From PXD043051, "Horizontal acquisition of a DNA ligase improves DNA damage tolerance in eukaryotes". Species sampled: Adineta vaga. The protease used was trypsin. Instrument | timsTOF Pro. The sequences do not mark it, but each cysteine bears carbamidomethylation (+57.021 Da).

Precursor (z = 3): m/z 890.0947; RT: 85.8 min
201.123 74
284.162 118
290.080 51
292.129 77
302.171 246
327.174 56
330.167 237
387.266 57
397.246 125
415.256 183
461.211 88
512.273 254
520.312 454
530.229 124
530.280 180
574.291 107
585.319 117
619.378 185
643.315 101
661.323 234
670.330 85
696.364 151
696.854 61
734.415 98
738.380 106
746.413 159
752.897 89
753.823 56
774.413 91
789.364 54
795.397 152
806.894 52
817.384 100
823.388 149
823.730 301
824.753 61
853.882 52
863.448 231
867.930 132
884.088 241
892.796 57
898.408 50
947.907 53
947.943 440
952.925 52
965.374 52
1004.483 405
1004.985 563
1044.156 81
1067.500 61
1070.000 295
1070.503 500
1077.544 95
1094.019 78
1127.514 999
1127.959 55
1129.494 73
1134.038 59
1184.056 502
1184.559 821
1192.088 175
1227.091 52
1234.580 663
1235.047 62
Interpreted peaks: b2 (201.123), b3-H2O (284.162), int(CE) (290.080), b3 (302.171), int(TLD) (330.167), b4-H2O (397.246), b4 (415.256), int(TLDM) (461.211), b5-H2O (512.273), y4 (520.312), b5 (530.280), y5 (619.378), b6-H2O (643.315), b6 (661.323), y6 (734.415), a7 (746.413), b7 (774.413), y7 (863.448), prec-H2O^3 (884.088), y16^2 (947.907), y17^2 (1004.483), y17^2 isotope (1004.985), y18^2 (1070.000), y18^2 isotope (1070.503), y9 (1077.544), y19^2 (1127.514), y20^2 (1184.056), y20^2 isotope (1184.559), y21^2 (1234.580)
Peptide call: SLTLDMLCEDLEGNDVEDVPYIK
Confidence: 0.90
Close rivals: none in contention
Modifications: only the fixed ones
Formula: C114H182N26O43S2
Share of listed intensity explained: 70%
Backbone bonds with an ion: 11 of 22
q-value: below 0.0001
Neutral mass: 2667.262 Da
Residues the ladder does not order: S1-L2, C8-N14, D15-V16, P20-K23